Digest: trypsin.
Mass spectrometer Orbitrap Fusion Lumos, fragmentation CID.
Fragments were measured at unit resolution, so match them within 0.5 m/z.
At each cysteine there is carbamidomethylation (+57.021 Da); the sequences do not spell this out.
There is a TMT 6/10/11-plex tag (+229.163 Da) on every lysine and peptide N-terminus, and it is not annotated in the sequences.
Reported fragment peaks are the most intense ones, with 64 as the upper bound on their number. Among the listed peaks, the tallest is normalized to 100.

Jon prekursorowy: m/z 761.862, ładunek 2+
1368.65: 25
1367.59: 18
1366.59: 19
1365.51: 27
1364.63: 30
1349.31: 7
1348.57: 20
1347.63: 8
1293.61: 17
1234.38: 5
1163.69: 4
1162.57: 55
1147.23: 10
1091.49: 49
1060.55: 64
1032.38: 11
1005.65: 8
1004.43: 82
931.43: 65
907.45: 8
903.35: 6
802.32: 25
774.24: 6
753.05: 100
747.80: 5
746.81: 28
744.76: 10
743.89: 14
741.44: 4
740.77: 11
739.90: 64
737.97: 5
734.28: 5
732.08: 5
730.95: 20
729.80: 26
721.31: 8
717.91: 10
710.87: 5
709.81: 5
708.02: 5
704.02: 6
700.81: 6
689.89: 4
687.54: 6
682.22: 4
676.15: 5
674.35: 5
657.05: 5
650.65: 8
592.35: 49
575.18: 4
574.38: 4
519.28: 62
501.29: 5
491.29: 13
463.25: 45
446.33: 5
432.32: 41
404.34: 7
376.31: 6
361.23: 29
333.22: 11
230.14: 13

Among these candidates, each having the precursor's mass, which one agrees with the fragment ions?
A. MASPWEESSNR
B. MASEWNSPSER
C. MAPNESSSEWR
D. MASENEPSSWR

A, peptide MASPWEESSNR.

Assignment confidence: 99%
Peak identities: parent-H2O 2+ = 753.05 | y8 = 1004.43 | b6 = 931.43 | b7 = 1060.55 | b3 = 519.28 | y10 = 1162.57 | y9 = 1091.49 | y5 = 592.35 | y4 = 463.25 | b2 = 432.32 | b1 = 361.23 | b5 = 802.32 | b10 = 1348.57 | a3 = 491.29 | a1 = 333.22 | y6 = 721.31 | y7 = 907.45 | a2 = 404.34 | y3 = 376.31 | b3-H2O = 501.29 | y10 13C = 1163.69